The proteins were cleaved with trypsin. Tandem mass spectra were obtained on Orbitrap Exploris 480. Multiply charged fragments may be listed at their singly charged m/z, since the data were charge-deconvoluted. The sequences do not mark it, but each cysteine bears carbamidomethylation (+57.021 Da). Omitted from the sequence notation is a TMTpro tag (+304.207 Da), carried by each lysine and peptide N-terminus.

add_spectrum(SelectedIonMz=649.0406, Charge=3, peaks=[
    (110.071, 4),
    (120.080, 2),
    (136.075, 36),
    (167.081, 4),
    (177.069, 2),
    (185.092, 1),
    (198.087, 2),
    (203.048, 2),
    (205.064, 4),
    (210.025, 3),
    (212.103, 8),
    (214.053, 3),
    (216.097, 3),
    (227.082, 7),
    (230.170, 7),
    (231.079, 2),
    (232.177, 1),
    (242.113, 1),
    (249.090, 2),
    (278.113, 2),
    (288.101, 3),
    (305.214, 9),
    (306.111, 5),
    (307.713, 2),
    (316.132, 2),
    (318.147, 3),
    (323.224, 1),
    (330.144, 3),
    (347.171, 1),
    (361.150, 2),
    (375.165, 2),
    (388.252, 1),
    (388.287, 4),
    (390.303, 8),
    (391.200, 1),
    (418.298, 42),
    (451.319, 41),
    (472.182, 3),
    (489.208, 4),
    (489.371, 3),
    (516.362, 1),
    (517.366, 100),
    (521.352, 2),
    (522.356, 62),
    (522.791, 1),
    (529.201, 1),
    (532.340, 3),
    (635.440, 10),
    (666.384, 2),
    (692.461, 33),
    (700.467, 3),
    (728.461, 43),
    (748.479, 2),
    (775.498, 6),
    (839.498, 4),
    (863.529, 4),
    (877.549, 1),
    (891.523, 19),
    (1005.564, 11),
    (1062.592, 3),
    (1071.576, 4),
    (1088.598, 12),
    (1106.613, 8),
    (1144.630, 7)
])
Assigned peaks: b2 (517.366), y2 (522.356), b4 (728.461), b1 (418.298), y1 (451.319), imm Y (136.075), y4 (692.461), b5 (891.523), b7-H2O (1088.598), b6 (1005.564), y3 (635.440), cleaved tag (305.214), PN internal (212.103), a1 (390.303), b7 (1106.613), y5-CH4SO (775.498), TM[+15.9949]G internal (306.111), a5 (863.529), y5 (839.498), PNYN internal (489.208), M[+15.9949]G internal (205.064), TM[+15.9949]G-H2O internal (288.101), M[+15.9949]GL internal (318.147), a2 (489.371), a4 (700.467), NT internal (216.097), M[+15.9949]G-CO internal (177.069), TM[+15.9949]-H2O internal (231.079), NT-H2O internal (198.087), NY internal (278.113), TM[+15.9949] internal (249.090), PNY internal (375.165)
Call: IVPNYNTM[+15.9949]GLAK (high)
Calculated mass: 1944.1000 Da
Precursor mass error: +0.0 ppm
Bonds covered: 10 of 11
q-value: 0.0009
Precursor neutral mass: 1944.100 Da
Stretches of unproven order: P3-N4